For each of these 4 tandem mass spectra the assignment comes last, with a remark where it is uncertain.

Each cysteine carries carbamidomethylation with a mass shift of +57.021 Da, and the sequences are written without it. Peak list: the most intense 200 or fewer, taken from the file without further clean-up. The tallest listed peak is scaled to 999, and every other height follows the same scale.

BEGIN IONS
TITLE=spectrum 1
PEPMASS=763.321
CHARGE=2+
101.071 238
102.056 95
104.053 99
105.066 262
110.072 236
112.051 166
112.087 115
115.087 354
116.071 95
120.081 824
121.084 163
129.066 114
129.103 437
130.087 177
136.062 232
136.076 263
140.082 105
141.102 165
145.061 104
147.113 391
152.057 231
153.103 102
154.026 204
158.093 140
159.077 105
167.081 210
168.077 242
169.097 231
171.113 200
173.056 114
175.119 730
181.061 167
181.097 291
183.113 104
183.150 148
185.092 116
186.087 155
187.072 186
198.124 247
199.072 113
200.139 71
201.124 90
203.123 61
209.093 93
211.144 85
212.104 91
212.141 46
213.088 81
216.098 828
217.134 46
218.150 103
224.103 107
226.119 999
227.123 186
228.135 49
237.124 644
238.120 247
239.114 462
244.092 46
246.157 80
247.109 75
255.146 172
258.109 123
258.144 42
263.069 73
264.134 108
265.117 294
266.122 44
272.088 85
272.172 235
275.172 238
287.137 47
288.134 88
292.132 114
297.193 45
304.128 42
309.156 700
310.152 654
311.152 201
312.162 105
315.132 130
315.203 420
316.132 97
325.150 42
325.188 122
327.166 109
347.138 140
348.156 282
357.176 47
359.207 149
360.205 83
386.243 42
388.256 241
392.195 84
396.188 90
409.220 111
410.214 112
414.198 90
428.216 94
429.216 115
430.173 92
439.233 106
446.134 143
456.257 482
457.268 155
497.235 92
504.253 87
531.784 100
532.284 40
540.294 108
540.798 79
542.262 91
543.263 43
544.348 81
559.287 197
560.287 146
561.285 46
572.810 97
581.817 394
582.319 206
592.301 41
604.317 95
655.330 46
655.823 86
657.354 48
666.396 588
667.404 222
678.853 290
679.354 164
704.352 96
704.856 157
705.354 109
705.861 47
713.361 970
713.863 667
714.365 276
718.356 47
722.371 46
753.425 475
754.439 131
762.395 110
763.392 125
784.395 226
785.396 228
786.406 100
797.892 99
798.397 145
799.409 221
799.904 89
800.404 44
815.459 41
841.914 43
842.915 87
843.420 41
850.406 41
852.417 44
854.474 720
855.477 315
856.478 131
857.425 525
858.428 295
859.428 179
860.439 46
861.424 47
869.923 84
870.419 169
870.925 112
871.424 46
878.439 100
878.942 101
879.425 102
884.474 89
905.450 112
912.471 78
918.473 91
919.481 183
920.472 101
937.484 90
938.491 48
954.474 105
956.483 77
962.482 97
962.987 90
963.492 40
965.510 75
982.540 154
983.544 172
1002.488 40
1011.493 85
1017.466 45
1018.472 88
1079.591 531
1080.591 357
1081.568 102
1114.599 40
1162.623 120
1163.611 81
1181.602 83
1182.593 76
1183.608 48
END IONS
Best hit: SQMVS(+79.97)S(+79.97)TTGVLGAK
Confidence: low, 50%
Alternative assignments: SQMVS(+79.97)ST(+79.97)TGVLGAK (very low, 15%); SQMVS(+79.97)STT(+79.97)GVLGAK (very low, 15%)
Same sequence; the site is what is uncertain.
Taxon: Neurospora crassa
Marked peaks for the first candidate:
imm Q	101.07
imm M	104.05
y1-H2O	129.10
y1-NH3	130.09
y1	147.11
b2-NH3	199.07
y2-H2O	200.14
y2-NH3	201.12
b2	216.10
y2	218.15
y3-NH3	258.14
y3	275.17
b3	347.14
y4	388.26
y6	544.35
y9-H3PO4	815.46

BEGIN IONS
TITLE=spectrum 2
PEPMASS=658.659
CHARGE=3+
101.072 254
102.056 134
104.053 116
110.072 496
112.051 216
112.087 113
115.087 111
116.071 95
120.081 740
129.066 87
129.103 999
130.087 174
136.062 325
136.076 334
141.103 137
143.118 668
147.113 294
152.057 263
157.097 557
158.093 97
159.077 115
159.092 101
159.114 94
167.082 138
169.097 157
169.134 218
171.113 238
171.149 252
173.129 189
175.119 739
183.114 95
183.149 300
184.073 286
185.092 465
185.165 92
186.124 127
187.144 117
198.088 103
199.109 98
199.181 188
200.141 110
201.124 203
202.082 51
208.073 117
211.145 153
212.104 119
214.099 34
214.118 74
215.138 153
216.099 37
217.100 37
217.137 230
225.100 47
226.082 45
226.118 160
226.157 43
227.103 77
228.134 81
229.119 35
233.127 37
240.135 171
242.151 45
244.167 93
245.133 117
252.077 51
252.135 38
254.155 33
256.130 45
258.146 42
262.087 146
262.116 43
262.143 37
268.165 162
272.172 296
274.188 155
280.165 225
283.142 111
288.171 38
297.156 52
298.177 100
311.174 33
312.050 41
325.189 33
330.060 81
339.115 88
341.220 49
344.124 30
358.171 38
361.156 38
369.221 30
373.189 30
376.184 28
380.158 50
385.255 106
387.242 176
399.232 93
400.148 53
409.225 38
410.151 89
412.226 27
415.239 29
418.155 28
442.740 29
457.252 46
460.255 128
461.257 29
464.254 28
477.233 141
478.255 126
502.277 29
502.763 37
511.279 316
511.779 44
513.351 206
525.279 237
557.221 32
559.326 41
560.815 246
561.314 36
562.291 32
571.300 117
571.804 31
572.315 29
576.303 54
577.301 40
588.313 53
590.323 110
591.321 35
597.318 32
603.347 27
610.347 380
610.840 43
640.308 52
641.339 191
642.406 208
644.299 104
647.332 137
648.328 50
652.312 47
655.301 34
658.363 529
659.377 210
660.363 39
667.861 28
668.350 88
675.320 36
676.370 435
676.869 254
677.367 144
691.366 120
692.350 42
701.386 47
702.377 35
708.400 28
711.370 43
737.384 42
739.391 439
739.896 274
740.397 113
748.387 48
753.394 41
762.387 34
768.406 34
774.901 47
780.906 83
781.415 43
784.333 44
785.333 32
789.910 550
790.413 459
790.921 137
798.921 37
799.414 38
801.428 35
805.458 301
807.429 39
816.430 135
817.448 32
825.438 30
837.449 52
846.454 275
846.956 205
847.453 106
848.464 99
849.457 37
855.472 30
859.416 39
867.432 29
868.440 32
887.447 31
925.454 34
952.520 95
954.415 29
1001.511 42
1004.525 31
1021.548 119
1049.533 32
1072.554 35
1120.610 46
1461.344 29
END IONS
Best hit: SPLTGS(+79.97)PLWASRPSPANR
Confidence: fairly high, 90%
Taxon: Neurospora crassa; Residues whose order the peaks leave open: S1-P2, G5-S6, P7-L8, S11-R12, P13-S14, P15-N17
Marked peaks:
imm R-NH3	112.09
a2	157.10
y1-NH3	158.09
imm W	159.09
b2-H2O	167.08
y1	175.12
b2	185.09
SPA internal	256.13
b3-H2O	280.17
PAN internal	283.14
b3	298.18
b4	399.23
y8^2	442.74
y4	457.25
y9^2	478.26
y10-H2O^2	562.29
y10^2	571.30
y10^2+i	571.80
y6	641.34
y12-NH3^2	667.86
y12^2	676.37
y12^2+i	676.87
y12^2+2i	677.37
y14-H3PO4^2	739.39
y14-H3PO4^2+i	739.90
y14-H3PO4^2+2i	740.40
y15-H3PO4^2	789.91
y15-H3PO4^2+i	790.41
y15-H3PO4^2+2i	790.92
y16-H3PO4^2	846.45
y16-H3PO4^2+i	846.96
y16-H3PO4^2+2i	847.45
y8-NH3	867.43
y8-NH3+i	868.44

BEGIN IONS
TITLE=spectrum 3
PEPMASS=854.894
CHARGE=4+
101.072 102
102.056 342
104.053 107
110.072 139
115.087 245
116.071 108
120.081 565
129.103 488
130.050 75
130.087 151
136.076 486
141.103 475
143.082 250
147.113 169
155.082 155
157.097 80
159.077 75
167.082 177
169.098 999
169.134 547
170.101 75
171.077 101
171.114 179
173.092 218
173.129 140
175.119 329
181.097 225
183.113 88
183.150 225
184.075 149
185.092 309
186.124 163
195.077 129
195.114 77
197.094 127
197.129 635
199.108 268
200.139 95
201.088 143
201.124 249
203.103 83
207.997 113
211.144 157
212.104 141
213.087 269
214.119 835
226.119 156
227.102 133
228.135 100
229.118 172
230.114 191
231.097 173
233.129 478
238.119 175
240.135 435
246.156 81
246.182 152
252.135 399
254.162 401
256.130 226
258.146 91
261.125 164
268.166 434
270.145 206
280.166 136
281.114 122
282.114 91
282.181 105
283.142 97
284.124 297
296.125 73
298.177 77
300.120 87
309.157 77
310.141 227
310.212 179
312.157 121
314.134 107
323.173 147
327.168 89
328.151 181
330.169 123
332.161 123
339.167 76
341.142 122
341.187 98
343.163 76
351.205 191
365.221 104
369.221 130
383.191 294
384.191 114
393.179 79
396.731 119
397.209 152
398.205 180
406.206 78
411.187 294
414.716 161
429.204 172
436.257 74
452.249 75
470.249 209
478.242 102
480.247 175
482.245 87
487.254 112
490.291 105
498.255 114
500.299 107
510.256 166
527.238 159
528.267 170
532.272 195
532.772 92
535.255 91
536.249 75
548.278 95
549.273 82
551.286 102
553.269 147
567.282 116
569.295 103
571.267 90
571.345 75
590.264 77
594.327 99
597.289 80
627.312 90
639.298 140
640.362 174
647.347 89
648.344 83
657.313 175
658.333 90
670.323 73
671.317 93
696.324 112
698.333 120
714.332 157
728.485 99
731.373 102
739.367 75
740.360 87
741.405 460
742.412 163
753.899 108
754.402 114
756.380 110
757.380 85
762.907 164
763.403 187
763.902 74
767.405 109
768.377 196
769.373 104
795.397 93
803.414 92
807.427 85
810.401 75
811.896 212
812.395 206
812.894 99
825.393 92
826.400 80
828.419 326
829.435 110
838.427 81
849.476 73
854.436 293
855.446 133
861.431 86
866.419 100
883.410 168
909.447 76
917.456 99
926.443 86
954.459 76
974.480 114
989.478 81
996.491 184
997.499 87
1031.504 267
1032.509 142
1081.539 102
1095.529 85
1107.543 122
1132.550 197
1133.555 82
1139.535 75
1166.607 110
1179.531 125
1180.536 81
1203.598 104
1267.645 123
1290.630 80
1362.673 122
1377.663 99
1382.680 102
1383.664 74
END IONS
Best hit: RPFVAST(+79.97)PENPYAGAGATATSSATGGGGYGISHAR
Confidence: low, 50%
Alternative assignments: RPFVAS(+79.97)TPENPYAGAGATATSSATGGGGYGISHAR (low, 40%)
Same sequence; the site is what is uncertain.
Taxon: Neurospora crassa
Marked peaks for the first candidate:
imm E	102.06
imm H	110.07
imm F	120.08
imm Y	136.08
y1	175.12
y5^3	195.11
GAT-H2O internal	212.10
y6^3	214.12
GAT internal	230.11
VAS-H2O internal	240.14
y2	246.16
b2	254.16
VAS internal	258.15
PYA internal	332.16
b7-H2O^2	411.19
y4	470.25
b4	500.30
b5	571.35
b10^2	590.26
y6	640.36
y24^3	714.33
b7-H3PO4	741.41
b7-H3PO4+i	742.41
y7	803.41
y9	917.46
y10	974.48
y23^2	989.48
y11	1031.50
y11+i	1032.51
b10-H3PO4	1081.54
y12	1132.55
y12+i	1133.56
prec^3	1139.54
b10	1179.53
b10+i	1180.54
y13	1203.60
y14	1290.63
y15	1377.66

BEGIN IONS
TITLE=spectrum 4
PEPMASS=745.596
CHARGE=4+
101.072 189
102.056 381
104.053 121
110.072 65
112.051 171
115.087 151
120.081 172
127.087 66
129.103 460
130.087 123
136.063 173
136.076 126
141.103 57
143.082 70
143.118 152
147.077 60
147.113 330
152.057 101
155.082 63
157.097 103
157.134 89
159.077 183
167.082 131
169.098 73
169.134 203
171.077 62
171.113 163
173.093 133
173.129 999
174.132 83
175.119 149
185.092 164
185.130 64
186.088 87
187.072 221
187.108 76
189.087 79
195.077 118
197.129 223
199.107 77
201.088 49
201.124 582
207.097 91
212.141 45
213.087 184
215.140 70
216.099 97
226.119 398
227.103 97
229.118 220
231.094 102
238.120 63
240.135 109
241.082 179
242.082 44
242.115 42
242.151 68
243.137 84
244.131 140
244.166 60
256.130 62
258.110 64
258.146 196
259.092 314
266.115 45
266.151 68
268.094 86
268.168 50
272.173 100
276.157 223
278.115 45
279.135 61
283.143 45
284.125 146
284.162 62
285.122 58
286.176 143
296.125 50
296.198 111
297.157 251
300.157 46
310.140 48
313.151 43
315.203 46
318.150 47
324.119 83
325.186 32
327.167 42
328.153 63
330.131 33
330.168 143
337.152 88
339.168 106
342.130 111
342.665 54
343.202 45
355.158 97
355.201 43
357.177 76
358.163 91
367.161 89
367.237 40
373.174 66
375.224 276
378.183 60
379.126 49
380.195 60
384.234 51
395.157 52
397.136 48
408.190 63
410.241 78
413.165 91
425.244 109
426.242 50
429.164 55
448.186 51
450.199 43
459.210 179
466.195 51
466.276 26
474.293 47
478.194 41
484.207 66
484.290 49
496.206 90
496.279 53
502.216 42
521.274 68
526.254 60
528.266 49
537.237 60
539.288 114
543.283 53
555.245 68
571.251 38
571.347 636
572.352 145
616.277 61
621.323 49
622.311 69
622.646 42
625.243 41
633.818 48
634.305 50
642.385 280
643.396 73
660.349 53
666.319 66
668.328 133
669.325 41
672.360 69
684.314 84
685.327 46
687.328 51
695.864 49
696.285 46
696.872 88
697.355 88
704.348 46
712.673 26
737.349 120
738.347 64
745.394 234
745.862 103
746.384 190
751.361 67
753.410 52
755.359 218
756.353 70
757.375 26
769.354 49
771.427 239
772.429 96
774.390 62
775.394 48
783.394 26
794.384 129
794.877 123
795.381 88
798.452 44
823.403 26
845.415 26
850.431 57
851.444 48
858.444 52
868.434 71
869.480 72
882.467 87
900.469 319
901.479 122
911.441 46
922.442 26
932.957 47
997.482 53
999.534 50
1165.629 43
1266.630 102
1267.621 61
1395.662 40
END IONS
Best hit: TVEEPQALEET(+79.97)AAVETSDVEEAPVVEK
Confidence: very low, 35%
Alternative assignments: TVEEPQALEETAAVETS(+79.97)DVEEAPVVEK (very low, 35%); TVEEPQALEETAAVET(+79.97)SDVEEAPVVEK (very low, 30%)
Same sequence; the site is what is uncertain.
Taxon: Neurospora crassa
Marked peaks for the first candidate:
imm Q	101.07
imm E	102.06
y1-H2O	129.10
y1-NH3	130.09
y1	147.11
a2	173.13
a2+i	174.13
b2	201.12
AAV internal	242.15
y2-H2O	258.15
APV internal	268.17
y2	276.16
y5^2	286.18
PVV internal	296.20
PQA internal	297.16
AVE internal	300.16
EEA internal	330.13
b3	330.17
VEE internal	358.16
APVV internal	367.24
y3	375.22
PQAL internal	410.24
PVVE internal	425.24
b4	459.21
y4	474.29
EEPQ internal	484.21
PQALE internal	539.29
y5	571.35
y5+i	572.35
y6	642.39
b6-H2O	666.32
PQALEE internal	668.33
PQALEE internal+i	669.33
b6	684.31
b7-H2O	737.35
b7-H2O+i	738.35
y7-H2O	753.41
b7	755.36
y14-NH3^2	757.38
y7	771.43
y7+i	772.43
b8-H2O	850.43
b8	868.43
y8-H2O	882.47
y8	900.47
y8+i	901.48
b9	997.48
y9	999.53

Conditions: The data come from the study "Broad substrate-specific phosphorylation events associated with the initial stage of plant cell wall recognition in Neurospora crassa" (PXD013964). Biological source: Neurospora crassa. The proteins underwent trypsin digestion. Mass spectrometer used: Q Exactive.